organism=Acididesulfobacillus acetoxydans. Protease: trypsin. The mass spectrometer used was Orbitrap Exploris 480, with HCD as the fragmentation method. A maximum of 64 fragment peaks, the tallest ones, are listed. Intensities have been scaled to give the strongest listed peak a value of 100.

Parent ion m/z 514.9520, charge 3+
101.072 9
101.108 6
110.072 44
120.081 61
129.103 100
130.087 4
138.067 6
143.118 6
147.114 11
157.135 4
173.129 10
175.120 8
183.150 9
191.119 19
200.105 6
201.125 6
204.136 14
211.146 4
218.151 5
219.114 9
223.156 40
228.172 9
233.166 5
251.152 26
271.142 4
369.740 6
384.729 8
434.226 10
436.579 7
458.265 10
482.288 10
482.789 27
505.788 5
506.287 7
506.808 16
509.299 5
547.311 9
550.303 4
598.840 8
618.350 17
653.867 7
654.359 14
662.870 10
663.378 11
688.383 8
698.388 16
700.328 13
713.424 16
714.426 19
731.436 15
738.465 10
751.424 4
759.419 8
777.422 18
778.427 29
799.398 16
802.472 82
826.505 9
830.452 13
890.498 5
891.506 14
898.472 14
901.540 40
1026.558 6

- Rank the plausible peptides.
  1) FAQAVKVVADHTEK	0.99

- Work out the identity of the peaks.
  - y1, 147.114
- y6, 700.328
- y7, 799.398
- y8, 898.472
- y9, 1026.558
- y11++, 598.840
- y12++, 662.870
- y13++, 698.388
- b2, 219.114
- y1-H2O, 129.103
- y1-NH3, 130.087
- y12-H2O++, 653.867
- y12-NH3++, 654.359
- b10-H2O++, 506.287
- a2, 191.119
- int AQA, 271.142
- imm Q, 101.072
- imm K, 101.108
- imm H, 110.072
- imm F, 120.081
- y12++ 13C, 663.378
Further peaks fit a co-eluting peptide: KVALALTEGK, 2+, precursor 515.32. Ions: y2 204.136, b2 228.172, y4 434.226, y5 547.311, y6 618.350, y7 731.436, y8 802.472, b8 826.505, y9 901.540